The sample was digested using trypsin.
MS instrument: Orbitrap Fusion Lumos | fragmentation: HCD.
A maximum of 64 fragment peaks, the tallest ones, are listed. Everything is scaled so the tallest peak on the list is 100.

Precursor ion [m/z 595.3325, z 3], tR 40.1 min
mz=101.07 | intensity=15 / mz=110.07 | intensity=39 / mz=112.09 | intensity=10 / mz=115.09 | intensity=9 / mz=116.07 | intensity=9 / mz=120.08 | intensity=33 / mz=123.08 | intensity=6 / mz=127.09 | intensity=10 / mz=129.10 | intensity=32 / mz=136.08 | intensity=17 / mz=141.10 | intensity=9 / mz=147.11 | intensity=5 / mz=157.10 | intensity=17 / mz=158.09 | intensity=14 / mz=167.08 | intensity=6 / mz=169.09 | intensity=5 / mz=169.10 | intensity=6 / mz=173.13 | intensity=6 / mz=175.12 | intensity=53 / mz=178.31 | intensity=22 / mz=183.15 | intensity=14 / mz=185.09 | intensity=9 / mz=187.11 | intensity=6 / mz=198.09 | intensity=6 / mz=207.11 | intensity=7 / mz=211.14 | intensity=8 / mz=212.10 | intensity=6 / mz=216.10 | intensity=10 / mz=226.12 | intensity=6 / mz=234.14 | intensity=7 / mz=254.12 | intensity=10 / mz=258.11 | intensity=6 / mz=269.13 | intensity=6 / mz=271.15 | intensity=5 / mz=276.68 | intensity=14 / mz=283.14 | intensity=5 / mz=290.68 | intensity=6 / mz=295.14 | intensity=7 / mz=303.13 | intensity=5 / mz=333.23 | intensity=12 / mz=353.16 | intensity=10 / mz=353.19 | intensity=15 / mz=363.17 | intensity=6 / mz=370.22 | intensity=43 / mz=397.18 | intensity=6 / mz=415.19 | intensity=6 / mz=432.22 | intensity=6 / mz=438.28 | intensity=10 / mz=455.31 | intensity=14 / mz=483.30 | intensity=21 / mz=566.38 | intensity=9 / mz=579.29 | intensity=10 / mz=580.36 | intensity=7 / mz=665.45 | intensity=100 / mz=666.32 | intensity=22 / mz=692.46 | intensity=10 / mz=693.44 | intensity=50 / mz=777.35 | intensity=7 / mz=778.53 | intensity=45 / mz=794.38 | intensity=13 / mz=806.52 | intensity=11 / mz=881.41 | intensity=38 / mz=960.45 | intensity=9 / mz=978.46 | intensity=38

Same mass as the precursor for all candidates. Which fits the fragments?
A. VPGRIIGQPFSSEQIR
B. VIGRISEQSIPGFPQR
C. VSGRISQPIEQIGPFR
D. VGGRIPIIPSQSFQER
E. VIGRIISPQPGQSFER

D, that is, VGGRIPIIPSQSFQER.

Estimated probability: 99%
Peak annotations:
101.07 imm Q
112.09 imm R-NH3
120.08 imm F
129.10 a2
157.10 b2
158.09 y1-NH3
167.08 internal-PS-H2O
175.12 y1
183.15 internal-IP-CO
185.09 internal-PS
198.09 internal-SQ-H2O
211.14 internal-IP
216.10 internal-SQ
258.11 internal-QE
271.15 internal-GGR
290.68 b6(2+)
303.13 internal-SQS
353.19 b4-NH3
363.17 internal-QSF
370.22 b4
415.19 y3-NH3
432.22 y3
455.31 a5
483.30 b5
579.29 y4
580.36 b6
665.45 a7
666.32 y5
693.44 b7
777.35 y6-NH3
778.53 a8
794.38 y6
806.52 b8
881.41 y7
960.45 y8-H2O
978.46 y8